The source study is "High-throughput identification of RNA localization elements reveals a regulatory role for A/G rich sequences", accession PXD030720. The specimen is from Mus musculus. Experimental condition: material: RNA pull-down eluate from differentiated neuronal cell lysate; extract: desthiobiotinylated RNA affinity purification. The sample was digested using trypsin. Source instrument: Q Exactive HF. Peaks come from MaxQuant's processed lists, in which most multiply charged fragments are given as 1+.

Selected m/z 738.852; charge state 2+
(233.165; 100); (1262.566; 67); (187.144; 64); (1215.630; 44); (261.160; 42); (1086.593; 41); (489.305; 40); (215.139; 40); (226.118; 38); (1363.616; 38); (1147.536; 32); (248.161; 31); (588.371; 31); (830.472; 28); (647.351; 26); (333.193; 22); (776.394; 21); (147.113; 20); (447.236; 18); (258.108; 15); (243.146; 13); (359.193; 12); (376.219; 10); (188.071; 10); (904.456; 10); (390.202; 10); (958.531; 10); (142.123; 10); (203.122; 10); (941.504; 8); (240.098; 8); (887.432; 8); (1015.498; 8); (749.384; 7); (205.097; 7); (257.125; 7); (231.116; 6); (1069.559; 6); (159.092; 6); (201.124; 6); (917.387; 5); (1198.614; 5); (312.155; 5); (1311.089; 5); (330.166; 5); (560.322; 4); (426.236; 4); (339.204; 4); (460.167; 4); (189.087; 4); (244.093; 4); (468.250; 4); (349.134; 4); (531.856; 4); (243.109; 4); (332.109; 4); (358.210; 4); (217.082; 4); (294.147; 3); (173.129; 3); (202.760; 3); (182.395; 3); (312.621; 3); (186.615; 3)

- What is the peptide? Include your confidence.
  ITDDQQESLNKW, 99%

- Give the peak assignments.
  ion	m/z
y1 +W	205.097
y2 +K	333.193
y3 +N	447.236
y4 +L	560.322
y5 +S	647.351
y6 +E	776.394
y7 +Q	904.456
y9 +DQ	1147.536
y10 +D	1262.566
y11 +T	1363.616
b2 +IT	215.139
b3 +D	330.166
b8	917.387
y7-NH3	887.432
b3-H2O	312.155
a2	187.144
int(TDD)	332.109
int(TDDQ)	460.167
imm W	159.092